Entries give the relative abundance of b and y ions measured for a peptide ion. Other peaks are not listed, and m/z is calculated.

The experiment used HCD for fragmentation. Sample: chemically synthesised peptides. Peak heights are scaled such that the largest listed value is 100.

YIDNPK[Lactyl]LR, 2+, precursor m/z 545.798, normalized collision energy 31
BEGIN PEAKS
peak 175.119 21 [y1]
peak 277.155 15 [b2]
peak 288.203 6 [y2]
peak 293.190 3 [y4(2+)]
peak 350.211 2 [y5(2+)]
peak 392.182 6 [b3]
peak 464.267 1 [y7(2+)]
peak 488.319 3 [y3]
peak 506.225 3 [b4]
peak 585.372 44 [y4]
peak 603.277 1 [b5]
peak 699.415 33 [y5]
peak 803.393 1 [b6]
peak 814.442 100 [y6]
peak 927.526 12 [y7]
END PEAKS

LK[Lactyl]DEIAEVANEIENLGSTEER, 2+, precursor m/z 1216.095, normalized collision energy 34
BEGIN PEAKS
peak 175.119 100 [y1]
peak 304.162 30 [y2]
peak 314.207 60 [b2]
peak 429.234 39 [b3]
peak 558.277 31 [b4]
peak 678.305 40 [y6]
peak 791.389 18 [y7]
peak 905.432 26 [y8]
peak 1034.475 21 [y9]
peak 1147.559 28 [y10]
peak 1390.645 18 [y12]
peak 1461.682 28 [y13]
END PEAKS

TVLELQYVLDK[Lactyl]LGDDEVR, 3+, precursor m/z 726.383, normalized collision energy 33
BEGIN PEAKS
peak 175.119 19 [y1]
peak 201.123 22 [b2]
peak 274.187 21 [y2]
peak 314.207 10 [b3]
peak 403.230 13 [y3]
peak 443.250 15 [b4]
peak 518.257 21 [y4]
peak 556.334 6 [b5]
peak 633.284 11 [y5]
peak 684.393 9 [b6]
peak 690.305 100 [y6]
peak 803.389 45 [y7]
peak 811.407 6 [y13(2+)]
peak 830.446 3 [b14(2+)]
peak 847.456 14 [b7]
peak 946.524 7 [b8]
peak 1003.505 12 [y8]
peak 1059.609 3 [b9]
peak 1118.532 20 [y9]
peak 1231.616 18 [y10]
peak 1330.685 5 [y11]
END PEAKS

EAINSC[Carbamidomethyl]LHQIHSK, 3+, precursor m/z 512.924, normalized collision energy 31
BEGIN PEAKS
peak 147.113 29 [y1]
peak 201.087 24 [b2]
peak 234.145 33 [y2]
peak 371.204 23 [y3]
peak 375.206 2 [y6(2+)]
peak 431.748 11 [y7(2+)]
peak 484.288 11 [y4]
peak 511.764 12 [y8(2+)]
peak 555.280 64 [y9(2+)]
peak 612.301 100 [y10(2+)]
peak 652.314 3 [b11(2+)]
peak 668.843 19 [y11(2+)]
peak 704.362 3 [y12(2+)]
peak 749.405 20 [y6]
peak 862.489 7 [y7]
peak 1022.520 4 [y8]
peak 1109.552 5 [y9]
END PEAKS

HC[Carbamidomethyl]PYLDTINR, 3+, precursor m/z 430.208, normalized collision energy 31
BEGIN PEAKS
peak 149.552 1 [b2(2+)]
peak 175.119 48 [y1]
peak 201.627 1 [y3(2+)]
peak 252.150 1 [y4(2+)]
peak 279.610 3 [b4(2+)]
peak 289.162 51 [y2]
peak 298.097 100 [b2]
peak 309.664 1 [y5(2+)]
peak 336.152 3 [b5(2+)]
peak 395.150 16 [b3]
peak 402.246 39 [y3]
peak 444.189 2 [b7(2+)]
peak 496.264 1 [y8(2+)]
peak 503.294 56 [y4]
peak 558.213 73 [b4]
peak 576.279 12 [y9(2+)]
peak 618.321 82 [y5]
peak 671.297 19 [b5]
peak 731.405 6 [y6]
peak 786.324 11 [b6]
peak 887.372 2 [b7]
END PEAKS

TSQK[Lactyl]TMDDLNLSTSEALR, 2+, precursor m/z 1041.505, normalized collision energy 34
BEGIN PEAKS
peak 175.119 81 [y1]
peak 288.203 33 [y2]
peak 359.240 28 [y3]
peak 517.262 35 [b4]
peak 575.315 16 [y5]
peak 676.362 34 [y6]
peak 763.394 92 [y7]
peak 876.479 65 [y8]
peak 990.521 69 [y9]
peak 1103.605 56 [y10]
peak 1218.632 72 [y11]
peak 1333.659 72 [y12]
peak 1464.700 85 [y13]
peak 1565.748 100 [y14]
peak 1765.864 21 [y15]
END PEAKS

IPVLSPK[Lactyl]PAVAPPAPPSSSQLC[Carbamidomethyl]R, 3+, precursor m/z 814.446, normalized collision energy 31
BEGIN PEAKS
peak 175.119 32 [y1]
peak 211.144 16 [b2]
peak 310.213 33 [b3]
peak 404.252 36 [b7(2+)]
peak 423.297 16 [b4]
peak 452.779 35 [b8(2+)]
peak 467.724 3 [y8(2+)]
peak 488.297 92 [b9(2+)]
peak 510.329 32 [b5]
peak 537.832 31 [b10(2+)]
peak 551.769 1 [y10(2+)]
peak 573.350 13 [b11(2+)]
peak 607.381 8 [b6]
peak 621.876 8 [b12(2+)]
peak 648.822 9 [y12(2+)]
peak 670.403 1 [b13(2+)]
peak 705.921 1 [b14(2+)]
peak 733.875 1 [y14(2+)]
peak 750.356 9 [y6]
peak 754.448 1 [b15(2+)]
peak 807.497 87 [b7]
peak 975.587 59 [b9]
peak 1010.020 1 [y19(2+)]
peak 1031.494 2 [y9]
peak 1074.656 44 [b10]
peak 1145.693 100 [b11]
peak 1199.584 1 [y11]
peak 1242.746 2 [b12]
peak 1410.836 12 [b14]
END PEAKS

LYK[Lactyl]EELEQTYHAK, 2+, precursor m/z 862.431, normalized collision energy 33
BEGIN PEAKS
peak 147.113 13 [y1]
peak 218.150 23 [y2]
peak 277.155 16 [b2]
peak 355.209 58 [y3]
peak 477.271 67 [b3]
peak 518.272 30 [y4]
peak 606.313 8 [b4]
peak 619.320 32 [y5]
peak 724.357 20 [y11(2+)]
peak 735.356 9 [b5]
peak 747.378 28 [y6]
peak 805.888 5 [y12(2+)]
peak 848.440 4 [b6]
peak 876.421 54 [y7]
peak 989.505 49 [y8]
peak 1118.548 70 [y9]
peak 1247.590 100 [y10]
peak 1447.706 46 [y11]
END PEAKS

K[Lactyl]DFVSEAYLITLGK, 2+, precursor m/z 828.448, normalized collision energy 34
BEGIN PEAKS
peak 147.113 8 [y1]
peak 204.134 22 [y2]
peak 316.150 82 [b2]
peak 317.218 17 [y3]
peak 418.266 33 [y4]
peak 463.219 100 [b3]
peak 531.350 18 [y5]
peak 562.287 5 [b4]
peak 644.434 12 [y6]
peak 807.497 10 [y7]
peak 849.399 3 [b7]
peak 878.535 13 [y8]
peak 1007.577 7 [y9]
peak 1094.609 46 [y10]
peak 1193.678 13 [y11]
peak 1340.746 10 [y12]
peak 1455.773 5 [y13]
END PEAKS

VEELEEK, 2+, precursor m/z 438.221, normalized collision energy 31
BEGIN PEAKS
peak 147.113 50 [y1]
peak 229.118 56 [b2]
peak 259.645 2 [y4(2+)]
peak 276.155 42 [y2]
peak 358.161 7 [b3]
peak 388.687 1 [y6(2+)]
peak 405.198 20 [y3]
peak 471.245 1 [b4]
peak 518.282 29 [y4]
peak 600.288 1 [b5]
peak 647.325 100 [y5]
peak 776.367 93 [y6]
END PEAKS

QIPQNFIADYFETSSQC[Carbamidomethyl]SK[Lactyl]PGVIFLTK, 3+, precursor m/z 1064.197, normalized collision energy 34
BEGIN PEAKS
peak 147.113 35 [y1]
peak 242.150 47 [b2]
peak 248.160 43 [y2]
peak 361.245 15 [y3]
peak 508.313 41 [y4]
peak 621.397 20 [y5]
peak 874.540 100 [y8]
END PEAKS

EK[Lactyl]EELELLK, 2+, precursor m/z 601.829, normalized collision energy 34
BEGIN PEAKS
peak 147.113 69 [y1]
peak 260.197 50 [y2]
peak 330.166 21 [b2]
peak 373.281 31 [y3]
peak 459.209 10 [b3]
peak 502.324 28 [y4]
peak 537.308 4 [y8(2+)]
peak 615.408 39 [y5]
peak 744.450 48 [y6]
peak 830.378 4 [b6]
peak 873.493 100 [y7]
END PEAKS

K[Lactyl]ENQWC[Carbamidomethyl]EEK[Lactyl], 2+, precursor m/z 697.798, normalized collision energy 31
BEGIN PEAKS
peak 219.134 100 [y1]
peak 330.166 77 [b2]
peak 348.177 25 [y2]
peak 379.677 4 [b5(2+)]
peak 444.209 10 [b3]
peak 477.219 4 [y3]
peak 572.267 23 [b4]
peak 637.250 1 [y4]
peak 758.347 18 [b5]
peak 1047.420 1 [b7]
END PEAKS